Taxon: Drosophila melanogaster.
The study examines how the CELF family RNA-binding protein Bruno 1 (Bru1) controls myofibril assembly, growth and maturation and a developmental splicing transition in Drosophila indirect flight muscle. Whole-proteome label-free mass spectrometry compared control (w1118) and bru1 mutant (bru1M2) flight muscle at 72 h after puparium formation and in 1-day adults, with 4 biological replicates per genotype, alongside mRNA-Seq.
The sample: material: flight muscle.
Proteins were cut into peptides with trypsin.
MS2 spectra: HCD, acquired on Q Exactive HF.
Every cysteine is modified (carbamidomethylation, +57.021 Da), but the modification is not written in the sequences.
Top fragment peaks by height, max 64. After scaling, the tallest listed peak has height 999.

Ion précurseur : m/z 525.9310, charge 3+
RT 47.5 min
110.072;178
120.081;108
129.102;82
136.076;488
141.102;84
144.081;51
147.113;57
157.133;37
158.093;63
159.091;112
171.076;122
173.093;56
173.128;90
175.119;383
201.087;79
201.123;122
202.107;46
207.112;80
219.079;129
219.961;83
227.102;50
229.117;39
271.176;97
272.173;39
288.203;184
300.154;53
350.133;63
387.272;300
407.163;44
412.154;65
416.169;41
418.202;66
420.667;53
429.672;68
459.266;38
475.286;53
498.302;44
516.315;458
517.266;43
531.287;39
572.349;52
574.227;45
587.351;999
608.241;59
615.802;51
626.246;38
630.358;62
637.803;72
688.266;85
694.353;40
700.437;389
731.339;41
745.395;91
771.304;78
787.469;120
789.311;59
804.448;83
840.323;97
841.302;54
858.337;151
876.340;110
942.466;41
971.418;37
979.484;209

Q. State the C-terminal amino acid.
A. It is arginine (R).

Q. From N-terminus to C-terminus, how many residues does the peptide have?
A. Length: 14 residues.

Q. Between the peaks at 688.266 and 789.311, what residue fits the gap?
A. Delta = 101.045; match: threonine (T) (residue mass 101.048).

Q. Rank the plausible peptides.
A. YGDHTNTSLAEVLR
Estimated probability: 0.99

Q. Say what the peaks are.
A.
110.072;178 [H immonium]
120.081;108 [n/a]
129.102;82 [n/a]
136.076;488 [Y immonium]
141.102;84 [n/a]
144.081;51 [n/a]
147.113;57 [n/a]
157.133;37 [n/a]
158.093;63 [y1-NH3]
159.091;112 [n/a]
171.076;122 [n/a]
173.093;56 [int(AE-CO)]
173.128;90 [int(SL-CO)]
175.119;383 [y1]
201.087;79 [int(AE)]
201.123;122 [int(SL)]
202.107;46 [n/a]
207.112;80 [n/a]
219.079;129 [n/a]
219.961;83 [n/a]
227.102;50 [n/a]
229.117;39 [int(EV)]
271.176;97 [y2-NH3]
272.173;39 [n/a]
288.203;184 [y2]
300.154;53 [int(AEV)]
350.133;63 [n/a]
387.272;300 [y3]
407.163;44 [n/a]
412.154;65 [n/a]
416.169;41 [n/a]
418.202;66 [n/a]
420.667;53 [n/a]
429.672;68 [b8-H2O^2]
459.266;38 [n/a]
475.286;53 [n/a]
498.302;44 [y4-H2O]
516.315;458 [y4]
517.266;43 [n/a]
531.287;39 [n/a]
572.349;52 [n/a]
574.227;45 [b5]
587.351;999 [y5]
608.241;59 [n/a]
615.802;51 [n/a]
626.246;38 [n/a]
630.358;62 [n/a]
637.803;72 [n/a]
688.266;85 [b6]
694.353;40 [n/a]
700.437;389 [y6]
731.339;41 [n/a]
745.395;91 [n/a]
771.304;78 [b7-H2O]
787.469;120 [y7]
789.311;59 [b7]
804.448;83 [n/a]
840.323;97 [n/a]
841.302;54 [n/a]
858.337;151 [b8-H2O]
876.340;110 [b8]
942.466;41 [n/a]
971.418;37 [b9-H2O]
979.484;209 [n/a]

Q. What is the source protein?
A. HDC16691 (HDC16691, Q6IIW9), residues 22 to 35 (other genes whose proteins hold it: 1).

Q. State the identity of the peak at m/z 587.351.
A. The ion y5 accounts for m/z 587.351: the last 5 residues (AEVLR), charge 1+.

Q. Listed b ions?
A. b5, b6, b7 and b8.